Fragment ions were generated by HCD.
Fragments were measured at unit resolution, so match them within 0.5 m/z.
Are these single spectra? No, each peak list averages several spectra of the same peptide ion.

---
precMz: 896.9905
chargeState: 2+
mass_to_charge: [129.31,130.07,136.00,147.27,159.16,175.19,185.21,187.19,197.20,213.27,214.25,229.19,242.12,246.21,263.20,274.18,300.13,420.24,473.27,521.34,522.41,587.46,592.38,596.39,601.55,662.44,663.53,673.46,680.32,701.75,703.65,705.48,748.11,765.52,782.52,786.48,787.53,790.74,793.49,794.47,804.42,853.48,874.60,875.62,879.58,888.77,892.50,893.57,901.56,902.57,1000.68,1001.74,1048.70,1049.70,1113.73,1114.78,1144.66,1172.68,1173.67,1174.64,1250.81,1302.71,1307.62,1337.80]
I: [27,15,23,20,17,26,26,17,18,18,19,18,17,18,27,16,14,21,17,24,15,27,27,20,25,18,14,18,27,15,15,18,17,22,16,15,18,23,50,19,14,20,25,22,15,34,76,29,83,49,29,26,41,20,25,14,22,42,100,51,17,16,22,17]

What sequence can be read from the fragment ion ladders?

From precursor m/z 896.9905 and charge 2+, the neutral mass comes to 1791.966 Da.

Reading from the C-terminal end, the y series starts at water plus a proton (19.018):
y1 147.27: +128.25 = K/Q
y3 420.24: +272.97 = a gap that could be S + W
y4 521.34: +101.10 = T
y5 592.38: +71.04 = A
y6 705.48: +113.10 = L/I
y7 804.42: +98.94 = V
y8 901.56: +97.14 = P
y9 1000.68: +99.12 = V
y10 1113.73: +113.05 = L/I
y11 1250.81: +137.08 = H
y12 1337.80: +86.99 = S
Step from the last y ion to MH+: 455.17 = unidentified residues

The b ions, taken from the N-terminus, build up from a proton (1.007):
b2 214.25: +213.24 = a gap that could be G + R, or N + V
b(n) 680.32: +466.07 = unidentified residues
b(n) 793.49: +113.17 = L/I
b(n) 892.50: +99.01 = V

From b 214.25, y 1337.80 and the neutral mass: 241.93 = a gap that could be E + L/I, or K/Q + N

Sequence with mass gaps: [213.24][241.93]SHLVPVLAT[272.97](K/Q). Mass does not tell L from I, so L stands for either.

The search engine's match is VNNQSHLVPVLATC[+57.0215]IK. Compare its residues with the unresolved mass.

213.24 Da is VN, whose residues add up to 213.111.
241.93 Da is NQ, whose residues add up to 242.102.
272.97 Da is C[+57.0215]I, whose residues add up to 273.115.
The peptide's calculated mass is 1791.967 Da.

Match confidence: confident, 99%
Peak identities:
147.27,y1
197.20,b2-NH3
214.25,b2
300.13,a3
420.24,y3
521.34,y4
592.38,y5
601.55,b11 2+
662.44,b6-H2O
680.32,b6
705.48,y6
765.52,a7
786.48,y7-H2O
787.53,y7-NH3
790.74,y14 2+
793.49,b7
794.47,b7 isotope
804.42,y7
874.60,b8-H2O
892.50,b8
893.57,b8 isotope
901.56,y8
902.57,y8 isotope
1000.68,y9
1113.73,y10
1114.78,y10 isotope
1250.81,y11
1337.80,y12